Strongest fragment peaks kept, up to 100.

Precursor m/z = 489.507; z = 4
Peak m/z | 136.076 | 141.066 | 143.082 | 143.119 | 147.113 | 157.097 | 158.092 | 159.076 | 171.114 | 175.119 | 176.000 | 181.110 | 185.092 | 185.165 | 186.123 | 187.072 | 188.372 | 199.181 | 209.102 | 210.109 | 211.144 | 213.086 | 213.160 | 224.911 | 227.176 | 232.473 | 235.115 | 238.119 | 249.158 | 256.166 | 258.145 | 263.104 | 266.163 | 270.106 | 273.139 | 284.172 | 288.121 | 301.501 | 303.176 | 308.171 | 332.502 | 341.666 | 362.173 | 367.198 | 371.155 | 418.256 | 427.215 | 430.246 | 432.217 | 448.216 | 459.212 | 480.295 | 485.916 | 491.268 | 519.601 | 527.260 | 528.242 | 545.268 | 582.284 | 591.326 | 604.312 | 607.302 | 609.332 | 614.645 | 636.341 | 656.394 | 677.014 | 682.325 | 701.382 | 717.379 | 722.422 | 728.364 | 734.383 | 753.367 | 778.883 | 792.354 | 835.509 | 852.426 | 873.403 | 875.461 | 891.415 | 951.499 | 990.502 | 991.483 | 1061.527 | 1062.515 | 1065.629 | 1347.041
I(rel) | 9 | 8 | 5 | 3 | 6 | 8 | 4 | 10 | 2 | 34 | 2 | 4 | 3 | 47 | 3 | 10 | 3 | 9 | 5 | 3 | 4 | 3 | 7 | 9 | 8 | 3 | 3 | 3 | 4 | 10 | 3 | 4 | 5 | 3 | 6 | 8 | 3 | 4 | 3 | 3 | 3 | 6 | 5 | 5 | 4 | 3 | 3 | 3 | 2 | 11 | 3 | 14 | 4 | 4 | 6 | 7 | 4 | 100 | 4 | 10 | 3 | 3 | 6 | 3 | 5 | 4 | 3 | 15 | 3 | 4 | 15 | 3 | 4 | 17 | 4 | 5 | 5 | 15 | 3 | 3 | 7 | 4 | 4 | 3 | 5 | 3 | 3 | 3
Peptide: IVGETGGKDFVVAHPSADR, probability 99%
Modified residues: none
Elemental formula: C85H135N25O28
Intensity explained: 60%
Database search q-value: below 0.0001
From protein: L-glutamate gamma-semialdehyde dehydrogenase (pruA, A0ABY6IC57)
Species: Streptomyces peucetius
Observed mass: 1953.999 Da
Explained peaks:
ion	m/z
internal TG-H2O	141.066
internal VA-CO	143.119
internal VG	157.097
y1-NH3	158.092
internal TG	159.076
internal VA	171.114
y1	175.119
internal AH-CO	181.110
internal PS	185.092
a2	185.165
internal GK	186.123
internal GE	187.072
internal AH	209.102
b2	213.160
internal DF	263.104
y5++	273.139
internal GET	288.121
internal VAH	308.171
y6++	341.666
internal DFV	362.173
internal PSAD	371.155
y4	448.216
y14+++	485.916
y15+++	519.601
y5-H2O	527.260
y5-NH3	528.242
y5	545.268
y11++	607.302
y18+++	614.645
y6	682.325
y14++	728.364
y7	753.367
y15++	778.883
y8	852.426
y9	951.499

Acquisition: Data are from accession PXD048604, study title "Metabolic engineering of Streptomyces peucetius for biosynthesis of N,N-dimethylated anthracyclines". Organism(s): Streptomyces peucetius subsp. caesius. Proteolytic enzyme: trypsin. Note that the data were acquired on Q Exactive HF with HCD fragmentation.